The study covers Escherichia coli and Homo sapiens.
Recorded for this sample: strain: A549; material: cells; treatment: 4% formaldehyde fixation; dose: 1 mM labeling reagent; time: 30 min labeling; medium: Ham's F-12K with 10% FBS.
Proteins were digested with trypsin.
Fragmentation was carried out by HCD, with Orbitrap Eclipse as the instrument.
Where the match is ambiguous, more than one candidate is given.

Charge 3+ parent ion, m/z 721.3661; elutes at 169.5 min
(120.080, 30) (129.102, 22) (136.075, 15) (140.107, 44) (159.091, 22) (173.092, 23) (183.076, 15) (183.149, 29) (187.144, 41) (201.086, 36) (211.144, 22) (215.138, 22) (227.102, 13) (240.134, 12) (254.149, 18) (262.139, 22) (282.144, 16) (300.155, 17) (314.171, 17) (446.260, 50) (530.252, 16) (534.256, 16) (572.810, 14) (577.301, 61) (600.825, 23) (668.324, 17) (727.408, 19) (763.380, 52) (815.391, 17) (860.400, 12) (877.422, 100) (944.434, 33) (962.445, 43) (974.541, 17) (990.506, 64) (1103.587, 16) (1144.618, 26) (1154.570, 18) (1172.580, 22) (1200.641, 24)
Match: EAVEKEFEPLLNWMK(+56.03)DK 90%
Elemental formula: C99H152N22O30S
Precursor error: -0.0 ppm
Intensity explained: 78%
Backbone bonds with an ion: 10 of 16
Organism: Homo sapiens
Identified fragments: 262.139 (y2), 446.260 (y3), 577.301 (y4), 763.380 (y5), 877.422 (y6), 990.506 (y7), 1103.587 (y8), 1200.641 (y9), 600.825 (y9^2), 201.086 (b2), 300.155 (b3), 962.445 (b8), 530.252 (b9^2), 1172.580 (b10), 129.102 (y1-H2O), 860.400 (y6-NH3), 183.076 (b2-H2O), 282.144 (b3-H2O), 668.324 (b6-H2O), 815.391 (b7-H2O), 944.434 (b8-H2O), 1154.570 (b10-H2O), 173.092 (a2), 183.149 (int(PL-CO)), 211.144 (int(PL)), 227.102 (int(EP)), 534.256 (int(EKEF)), 120.080 (immonium F), 159.091 (immonium W)